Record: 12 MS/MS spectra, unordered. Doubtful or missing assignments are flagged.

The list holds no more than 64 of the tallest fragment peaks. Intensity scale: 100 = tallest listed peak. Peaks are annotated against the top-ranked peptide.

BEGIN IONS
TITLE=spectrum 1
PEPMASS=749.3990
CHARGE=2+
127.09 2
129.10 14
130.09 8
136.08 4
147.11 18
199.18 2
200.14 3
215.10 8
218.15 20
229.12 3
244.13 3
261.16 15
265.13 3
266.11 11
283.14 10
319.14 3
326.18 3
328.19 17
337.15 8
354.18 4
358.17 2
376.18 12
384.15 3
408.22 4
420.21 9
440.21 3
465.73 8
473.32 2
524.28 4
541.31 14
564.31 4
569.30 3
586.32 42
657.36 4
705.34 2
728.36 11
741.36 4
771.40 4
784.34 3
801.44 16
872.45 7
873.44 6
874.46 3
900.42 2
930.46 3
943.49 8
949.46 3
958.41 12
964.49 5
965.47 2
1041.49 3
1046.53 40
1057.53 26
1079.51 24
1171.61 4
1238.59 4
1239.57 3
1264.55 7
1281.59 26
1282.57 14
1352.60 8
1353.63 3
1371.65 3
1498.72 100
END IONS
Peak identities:
147.11 → y1 +K
261.16 → y2 +N
376.18 → y3 +N[Deamidated]
586.32 → y5 +PL
657.36 → y6 +A
771.40 → y7 +N
872.45 → y8 +T
943.49 → y9 +A
1057.53 → y10 +N
215.10 → b2 +VD
328.19 → b3 +I
129.10 → y1-H2O
130.09 → y1-NH3
244.13 → y2-NH3
569.30 → y5-NH3
283.14 → internal-NAP
440.21 → internal-PLN[Deamidated]N
Match: VDILNATNAPLN[Deamidated]NK
Confidence in the match: probable, 95%

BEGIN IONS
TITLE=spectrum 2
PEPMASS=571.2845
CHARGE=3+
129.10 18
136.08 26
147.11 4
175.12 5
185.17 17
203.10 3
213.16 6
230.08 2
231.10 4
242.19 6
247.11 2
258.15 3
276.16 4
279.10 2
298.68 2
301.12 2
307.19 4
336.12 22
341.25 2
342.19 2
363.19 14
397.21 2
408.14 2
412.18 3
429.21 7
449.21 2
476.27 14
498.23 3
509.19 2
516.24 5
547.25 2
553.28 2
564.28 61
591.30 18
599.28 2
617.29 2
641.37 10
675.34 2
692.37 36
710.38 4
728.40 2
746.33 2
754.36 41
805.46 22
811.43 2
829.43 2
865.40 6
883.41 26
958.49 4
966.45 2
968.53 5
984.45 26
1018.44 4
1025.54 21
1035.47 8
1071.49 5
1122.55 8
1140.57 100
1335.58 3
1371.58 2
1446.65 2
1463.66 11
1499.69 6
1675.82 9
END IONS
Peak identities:
147.11 → y1 +K
276.16 → y2 +E
363.19 → y3 +S
476.27 → y4 +L
591.30 → y5 +D
754.36 → y6 +Y
883.41 → y7 +E
984.45 → y8 +T
1071.49 → y9 +S
1499.69 → y13
213.16 → b2 +VI
341.25 → b3 +K
641.37 → b6 +N[Deamidated]NA
728.40 → b7 +S
958.49 → b9 +TE
129.10 → y1-H2O
258.15 → y2-H2O
865.40 → y7-H2O
710.38 → b7-H2O
811.43 → b8-H2O
185.17 → a2
301.12 → internal-N[Deamidated]NA
408.14 → internal-EYD
429.21 → internal-KN[Deamidated]NA
509.19 → internal-TEYD
136.08 → imm Y
Match: VIKN[Deamidated]NASTEYDLSEK
Confidence in the match: uncertain, 55%
Alternatives: VIKNN[Deamidated]ASTEYDLSEK - uncertain, 45%

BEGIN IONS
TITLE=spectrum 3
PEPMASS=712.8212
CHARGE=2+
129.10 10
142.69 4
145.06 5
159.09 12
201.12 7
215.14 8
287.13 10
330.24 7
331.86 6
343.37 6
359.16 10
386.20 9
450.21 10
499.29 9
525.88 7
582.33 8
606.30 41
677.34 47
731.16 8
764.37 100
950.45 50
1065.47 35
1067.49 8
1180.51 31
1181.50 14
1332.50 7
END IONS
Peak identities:
606.30 → y6
677.34 → y7 +A
764.37 → y8 +S
950.45 → y9 +W
1180.51 → y11 +DD
145.06 → b2 +SG
359.16 → b4 +VD
159.09 → imm W
Match: SGVDDWSAGVMSGR isolated at M+1
Confidence in the match: secure, 99%

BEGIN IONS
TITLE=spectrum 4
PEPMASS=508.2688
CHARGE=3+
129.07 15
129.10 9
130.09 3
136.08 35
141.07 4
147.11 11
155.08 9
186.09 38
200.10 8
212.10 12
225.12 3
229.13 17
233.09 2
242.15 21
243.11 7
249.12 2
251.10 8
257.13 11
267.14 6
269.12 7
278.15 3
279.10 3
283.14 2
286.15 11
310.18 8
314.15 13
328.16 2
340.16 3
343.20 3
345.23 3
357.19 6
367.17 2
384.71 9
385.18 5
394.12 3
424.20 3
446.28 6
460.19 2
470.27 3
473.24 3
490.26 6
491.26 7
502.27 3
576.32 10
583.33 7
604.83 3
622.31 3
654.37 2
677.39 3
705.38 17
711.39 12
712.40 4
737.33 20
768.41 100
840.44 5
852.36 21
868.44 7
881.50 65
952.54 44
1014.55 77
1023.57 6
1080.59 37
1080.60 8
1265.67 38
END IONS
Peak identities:
345.23 → y3 +LGR
446.28 → y4 +T
583.33 → y5 +H
654.37 → y6 +A
711.39 → y7 +G
768.41 → y8 +G
384.71 → y8++
881.50 → y9 +L
952.54 → y10 +A
1023.57 → y11 +A
1080.59 → y12 +G
576.32 → y13++ +A
604.83 → y14++ +G
1265.67 → y15 +G
129.07 → b2 +GA
186.09 → b3 +G
257.13 → b4 +A
314.15 → b5 +G
868.44 → b13
424.20 → b7-H2O
229.13 → a4
286.15 → a5
200.10 → internal-AGA
242.15 → internal-ALG
243.11 → internal-GAGG
367.17 → internal-GAHT
Match: GAGAGGAGAALGGAHTLGR isolated at M+1
Confidence in the match: secure, 99%

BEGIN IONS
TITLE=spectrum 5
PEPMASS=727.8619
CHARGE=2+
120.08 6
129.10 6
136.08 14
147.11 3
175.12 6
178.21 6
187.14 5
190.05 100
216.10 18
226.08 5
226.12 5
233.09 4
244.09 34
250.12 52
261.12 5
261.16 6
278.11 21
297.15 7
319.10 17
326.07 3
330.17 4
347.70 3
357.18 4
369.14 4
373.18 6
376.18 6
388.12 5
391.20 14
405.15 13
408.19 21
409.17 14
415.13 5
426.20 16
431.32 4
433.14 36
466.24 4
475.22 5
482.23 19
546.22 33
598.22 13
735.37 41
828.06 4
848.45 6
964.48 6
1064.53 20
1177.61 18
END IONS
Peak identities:
147.11 → y1 +K
261.16 → y2 +N
376.18 → y3 +N[Deamidated]
735.37 → y6 +PYV
848.45 → y7 +L
1064.53 → y9 +TD
1177.61 → y10 +L
278.11 → b2 +NY
391.20 → b3 +L
129.10 → y1-H2O
373.18 → b3-H2O
475.22 → b4-NH3
250.12 → a2
330.17 → internal-LTD
136.08 → imm Y
Match: NYLTDLPYVN[Deamidated]NK
Confidence in the match: probable, 90%
Alternatives: NYLTDLPYVNN[Deamidated]K - outside chance, 5%

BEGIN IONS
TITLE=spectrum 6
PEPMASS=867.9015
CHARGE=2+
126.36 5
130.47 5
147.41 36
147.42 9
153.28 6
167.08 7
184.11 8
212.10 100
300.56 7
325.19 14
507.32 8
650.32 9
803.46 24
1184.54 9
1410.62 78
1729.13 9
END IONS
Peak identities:
650.32 → y5
1184.54 → y9
1410.62 → y11 +PE
212.10 → b2 +PN
325.19 → b3 +L
184.11 → a2
Match: PNLPENYQETTWDK
Confidence in the match: probable, 90%

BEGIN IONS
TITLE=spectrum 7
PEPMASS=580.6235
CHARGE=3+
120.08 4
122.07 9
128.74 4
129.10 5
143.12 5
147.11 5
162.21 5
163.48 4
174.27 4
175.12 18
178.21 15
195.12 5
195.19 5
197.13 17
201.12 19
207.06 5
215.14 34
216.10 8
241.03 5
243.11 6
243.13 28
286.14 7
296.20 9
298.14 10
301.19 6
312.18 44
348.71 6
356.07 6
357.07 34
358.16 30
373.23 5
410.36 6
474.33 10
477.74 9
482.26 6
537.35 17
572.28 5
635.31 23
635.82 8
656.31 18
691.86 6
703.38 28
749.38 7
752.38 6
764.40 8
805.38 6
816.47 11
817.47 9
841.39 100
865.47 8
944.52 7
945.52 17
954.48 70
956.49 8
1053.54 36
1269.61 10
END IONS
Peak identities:
175.12 → y1 +R
312.18 → y2 +H
656.31 → y5 +TQD
841.39 → y7 +GQ
954.48 → y8 +L
477.74 → y8++
1053.54 → y9 +V
635.31 → y11++ +N[Deamidated]T
691.86 → y12++ +L
749.38 → y13++ +D
243.13 → b2 +IE
358.16 → b3 +D
956.49 → b9
805.38 → y14-NH3++
215.14 → a2
201.12 → internal-TV
Match: IEDLN[Deamidated]TVLGQTQDHR
Confidence in the match: probable, 95%

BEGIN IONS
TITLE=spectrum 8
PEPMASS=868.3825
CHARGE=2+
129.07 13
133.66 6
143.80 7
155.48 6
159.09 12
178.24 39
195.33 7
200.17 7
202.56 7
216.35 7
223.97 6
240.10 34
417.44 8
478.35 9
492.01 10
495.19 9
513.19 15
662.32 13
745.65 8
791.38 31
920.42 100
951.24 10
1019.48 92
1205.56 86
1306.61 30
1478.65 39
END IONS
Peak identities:
662.32 → y5
791.38 → y6 +E
920.42 → y7 +E
1019.48 → y8 +V
1205.56 → y9 +W
1306.61 → y10 +T
1478.65 → y12 +GD
240.10 → b2-H2O
513.19 → b5-H2O
159.09 → imm W
Match: EQGDTWVEENRLEM
Confidence in the match: secure, 99%

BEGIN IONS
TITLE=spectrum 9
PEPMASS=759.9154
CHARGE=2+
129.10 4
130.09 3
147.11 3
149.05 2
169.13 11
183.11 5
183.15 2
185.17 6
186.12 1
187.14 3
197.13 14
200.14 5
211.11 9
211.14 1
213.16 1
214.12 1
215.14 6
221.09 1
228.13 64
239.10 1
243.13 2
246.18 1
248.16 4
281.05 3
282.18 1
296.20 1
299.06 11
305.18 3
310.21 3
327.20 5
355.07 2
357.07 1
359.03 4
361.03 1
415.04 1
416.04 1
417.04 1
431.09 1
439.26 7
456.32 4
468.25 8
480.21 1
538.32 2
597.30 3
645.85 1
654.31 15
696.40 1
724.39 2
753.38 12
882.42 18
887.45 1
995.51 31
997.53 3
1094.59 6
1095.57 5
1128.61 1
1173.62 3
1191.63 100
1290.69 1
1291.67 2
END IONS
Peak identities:
147.11 → y1 +K
248.16 → y2 +T
305.18 → y3 +G
468.25 → y4 +Y
597.30 → y5 +E
654.31 → y6 +G
753.38 → y7 +V
882.42 → y8 +E
995.51 → y9 +I
1094.59 → y10 +V
1191.63 → y11 +P
1290.69 → y12 +V
645.85 → y12++
228.13 → b2 +LN
327.20 → b3 +V
129.10 → y1-H2O
130.09 → y1-NH3
1173.62 → y11-H2O
211.11 → b2-NH3
200.14 → a2
169.13 → internal-VP-CO
185.17 → internal-VI-CO
186.12 → internal-NV-CO
197.13 → internal-VP
213.16 → internal-VI
214.12 → internal-NV
215.14 → internal-IE-CO
243.13 → internal-IE
296.20 → internal-VPV
310.21 → internal-PVI
439.26 → internal-PVIE
538.32 → internal-PVIEV
Match: LNVPVIEVGEYGTK isolated at M+1
Confidence in the match: secure, 99%

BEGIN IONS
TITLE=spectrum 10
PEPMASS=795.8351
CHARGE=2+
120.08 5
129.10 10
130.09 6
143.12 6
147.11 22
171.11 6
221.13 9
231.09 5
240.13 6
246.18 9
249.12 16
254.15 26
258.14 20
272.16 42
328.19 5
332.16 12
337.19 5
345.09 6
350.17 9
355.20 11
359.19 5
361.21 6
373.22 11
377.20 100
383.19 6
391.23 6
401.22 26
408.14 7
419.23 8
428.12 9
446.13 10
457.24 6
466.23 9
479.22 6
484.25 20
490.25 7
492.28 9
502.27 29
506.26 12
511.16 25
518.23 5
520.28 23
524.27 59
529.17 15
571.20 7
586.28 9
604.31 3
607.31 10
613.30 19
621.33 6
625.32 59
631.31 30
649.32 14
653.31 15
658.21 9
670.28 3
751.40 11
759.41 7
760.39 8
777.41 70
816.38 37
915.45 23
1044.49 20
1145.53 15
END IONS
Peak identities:
147.11 → y1 +K
246.18 → y2 +V
361.21 → y3 +D
490.25 → y4 +E
653.31 → y5 +Y
816.38 → y6 +Y
915.45 → y7 +V
1044.49 → y8 +E
1145.53 → y9 +T
345.09 → b3 +C[Carbamidomethyl]SN[Ammonia-loss]
446.13 → b4 +T
129.10 → y1-H2O
130.09 → y1-NH3
428.12 → b4-H2O
529.17 → b5-H2O
658.21 → b6-H2O
408.14 → internal-YED
571.20 → internal-YYED
Match: C[Carbamidomethyl]SN[Ammonia-loss]TTEVYYEDVK
Confidence in the match: favoured, 70%
Alternatives: other - outside chance, 30%

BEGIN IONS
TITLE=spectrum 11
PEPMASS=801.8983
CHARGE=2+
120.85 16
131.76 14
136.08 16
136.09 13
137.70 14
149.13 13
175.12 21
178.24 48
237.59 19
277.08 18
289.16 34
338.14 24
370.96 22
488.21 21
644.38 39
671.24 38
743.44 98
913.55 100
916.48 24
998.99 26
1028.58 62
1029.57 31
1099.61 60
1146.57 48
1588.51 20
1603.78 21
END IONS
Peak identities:
175.12 → y1 +R
289.16 → y3 +GG
644.38 → y6 +ELI
743.44 → y7 +V
913.55 → y9 +AV
1028.58 → y10 +D
1099.61 → y11 +A
338.14 → b3-H2O
671.24 → b6-H2O
277.08 → internal-EM[Oxidation]
Match: EPEM[Oxidation]ADAVVELIGGR isolated at M+1
Confidence in the match: secure, 99%

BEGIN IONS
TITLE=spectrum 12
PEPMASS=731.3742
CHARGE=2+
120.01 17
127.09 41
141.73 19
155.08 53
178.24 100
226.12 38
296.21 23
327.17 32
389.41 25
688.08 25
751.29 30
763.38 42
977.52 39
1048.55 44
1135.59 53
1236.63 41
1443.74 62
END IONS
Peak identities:
763.38 → y7
977.52 → y9 +TL
1048.55 → y10 +A
1135.59 → y11 +S
1236.63 → y12 +T
155.08 → b2 +GP
226.12 → b3 +A
327.17 → b4 +T
127.09 → a2
Match: GPATSATLTSQ[Deamidated]DALK
Confidence in the match: favoured, 80%
Alternatives: other - outside chance, 20%

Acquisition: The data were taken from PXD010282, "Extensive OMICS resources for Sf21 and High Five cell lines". Species in the dataset: Spodoptera frugiperda and Trichoplusia ni. Digestion protease: trypsin. Fragments with a clear isotope pattern were recalculated as singly charged ions.